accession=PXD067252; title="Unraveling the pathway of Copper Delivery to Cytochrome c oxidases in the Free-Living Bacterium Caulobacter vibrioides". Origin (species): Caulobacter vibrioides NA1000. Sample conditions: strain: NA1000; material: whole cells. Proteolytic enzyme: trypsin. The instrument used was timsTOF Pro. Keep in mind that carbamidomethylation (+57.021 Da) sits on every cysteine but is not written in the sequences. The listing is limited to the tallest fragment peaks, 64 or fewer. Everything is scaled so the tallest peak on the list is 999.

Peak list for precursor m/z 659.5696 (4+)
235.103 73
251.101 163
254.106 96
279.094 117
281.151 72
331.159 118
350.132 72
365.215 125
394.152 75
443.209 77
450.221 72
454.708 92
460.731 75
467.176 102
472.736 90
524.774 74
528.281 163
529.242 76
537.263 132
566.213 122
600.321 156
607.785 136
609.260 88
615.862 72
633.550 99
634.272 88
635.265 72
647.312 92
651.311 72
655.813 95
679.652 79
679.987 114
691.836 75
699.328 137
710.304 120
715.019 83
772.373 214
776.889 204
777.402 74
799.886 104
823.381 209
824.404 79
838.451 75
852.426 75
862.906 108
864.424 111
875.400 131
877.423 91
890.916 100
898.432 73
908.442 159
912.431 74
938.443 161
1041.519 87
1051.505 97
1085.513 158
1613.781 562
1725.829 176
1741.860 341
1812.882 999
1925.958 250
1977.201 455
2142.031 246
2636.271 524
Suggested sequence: SKDYSEIAQAFRPGHADYAYFAK 0.99
Mods: none
Molecular formula: C121H171N31O36
Calculated monoisotopic mass: 2634.2503 Da
Precursor error: -0.4 ppm
Backbone bonds with an ion: 10 of 22
Organism: Caulobacter vibrioides
Measured neutral mass: 2634.249 Da
Identified fragments:
1812.882	y16
1613.781	y14
1741.860	y15
1925.958	y17
2142.031	y19
823.381	b7
528.281	y4
1085.513	y9
365.215	y3
710.304	b6
331.159	b3
679.987	b18^3+i
862.906	y15-17^2
679.652	b18^3
898.432	y16-17^2
350.132	int(ADY)